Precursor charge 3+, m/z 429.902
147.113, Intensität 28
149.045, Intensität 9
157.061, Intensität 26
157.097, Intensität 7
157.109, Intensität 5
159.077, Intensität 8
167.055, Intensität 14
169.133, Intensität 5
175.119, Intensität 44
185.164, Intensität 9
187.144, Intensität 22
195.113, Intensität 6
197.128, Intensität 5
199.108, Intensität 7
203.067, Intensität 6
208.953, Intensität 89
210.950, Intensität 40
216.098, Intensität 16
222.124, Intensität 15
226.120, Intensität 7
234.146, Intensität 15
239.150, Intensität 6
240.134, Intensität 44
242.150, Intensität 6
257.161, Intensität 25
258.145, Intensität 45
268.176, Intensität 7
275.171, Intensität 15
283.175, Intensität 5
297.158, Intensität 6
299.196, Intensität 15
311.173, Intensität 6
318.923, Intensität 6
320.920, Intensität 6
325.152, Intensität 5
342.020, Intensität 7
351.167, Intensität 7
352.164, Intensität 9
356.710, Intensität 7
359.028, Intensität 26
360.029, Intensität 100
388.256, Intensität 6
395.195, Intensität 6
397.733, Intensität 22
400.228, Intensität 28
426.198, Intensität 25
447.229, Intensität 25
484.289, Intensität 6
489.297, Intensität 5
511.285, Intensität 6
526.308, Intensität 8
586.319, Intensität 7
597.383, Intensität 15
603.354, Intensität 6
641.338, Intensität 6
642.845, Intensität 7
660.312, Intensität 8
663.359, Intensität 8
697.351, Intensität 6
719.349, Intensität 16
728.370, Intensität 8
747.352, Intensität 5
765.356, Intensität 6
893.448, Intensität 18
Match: EKGEIQNTLQK
Confidence: almost certain
Modified residues: none
Intensity explained: 21%
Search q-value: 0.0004
Organism: Equus caballus
Neutral mass: 1286.684 Da
Order not fixed by the main ion series: E1-K2, G3-Q6
Peak annotations:
| m/z | ion |
|---|---|
| 147.113 | y1+ |
| 275.171 | y2+ |
| 388.256 | y3+ |
| 489.297 | y4+ |
| 603.354 | y5+ |
| 258.145 | b2+ |
| 257.161 | y2-H2O+ |
| 586.319 | y5-NH3+ |
| 240.134 | b2-H2O+ |
| 297.158 | b3-H2O+ |
| 426.198 | b4-H2O+ |

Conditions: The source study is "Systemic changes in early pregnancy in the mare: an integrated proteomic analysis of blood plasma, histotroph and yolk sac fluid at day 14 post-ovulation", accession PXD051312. The sample was prepared from Equus caballus. Protein cleavage by trypsin. The data were collected using HCD fragmentation.